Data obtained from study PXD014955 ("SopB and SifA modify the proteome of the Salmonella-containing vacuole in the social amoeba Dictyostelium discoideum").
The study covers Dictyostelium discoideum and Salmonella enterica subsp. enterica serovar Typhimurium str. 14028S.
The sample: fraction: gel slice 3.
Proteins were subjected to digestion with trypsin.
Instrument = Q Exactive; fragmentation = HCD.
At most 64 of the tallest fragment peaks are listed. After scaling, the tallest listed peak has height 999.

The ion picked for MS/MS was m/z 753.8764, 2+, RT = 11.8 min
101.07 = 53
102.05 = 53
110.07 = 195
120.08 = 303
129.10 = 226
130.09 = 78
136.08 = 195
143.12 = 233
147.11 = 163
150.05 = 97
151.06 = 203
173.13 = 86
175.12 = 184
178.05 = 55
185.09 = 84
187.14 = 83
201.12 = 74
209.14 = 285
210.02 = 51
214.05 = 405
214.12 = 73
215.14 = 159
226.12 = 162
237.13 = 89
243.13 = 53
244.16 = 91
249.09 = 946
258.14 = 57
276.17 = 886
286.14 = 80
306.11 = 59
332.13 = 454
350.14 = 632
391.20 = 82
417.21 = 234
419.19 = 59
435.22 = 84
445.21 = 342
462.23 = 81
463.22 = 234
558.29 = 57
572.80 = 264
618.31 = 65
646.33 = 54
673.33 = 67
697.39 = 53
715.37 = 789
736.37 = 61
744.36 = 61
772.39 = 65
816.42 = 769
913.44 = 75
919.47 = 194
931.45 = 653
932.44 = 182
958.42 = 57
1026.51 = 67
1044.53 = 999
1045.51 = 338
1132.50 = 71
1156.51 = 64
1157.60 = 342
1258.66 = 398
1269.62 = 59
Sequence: TM[+15.9949]TILDTPGVADTR, probability 99%
Monoisotopic mass: 1505.7396 Da
Matched intensity: 65%
Cleavages seen: 11 of 13
From protein: AAA ATPase domain-containing protein (DD8-14, Q58A41)
Taxon: Dictyostelium discoideum
Order not fixed by the main ion series: T1-M2, G9-V10
Ion assignments:
175.12 → y(1)+
185.09 → b(2)-CH4SO+
187.14 → int. TI-CO
215.14 → int. TI
249.09 → b(2)+
276.17 → y(2)+
286.14 → b(3)-CH4SO+
332.13 → b(3)-H2O+
350.14 → b(3)+
391.20 → y(3)+
435.22 → a(4)+
445.21 → b(4)-H2O+
462.23 → y(4)+
463.22 → b(4)+
558.29 → b(5)-H2O+
618.31 → y(6)+
715.37 → y(7)+
816.42 → y(8)+
913.44 → y(9)-H2O+
931.45 → y(9)+
1026.51 → y(10)-H2O+
1044.53 → y(10)+
1045.51 → b(10)+
1157.60 → y(11)+
1258.66 → y(12)+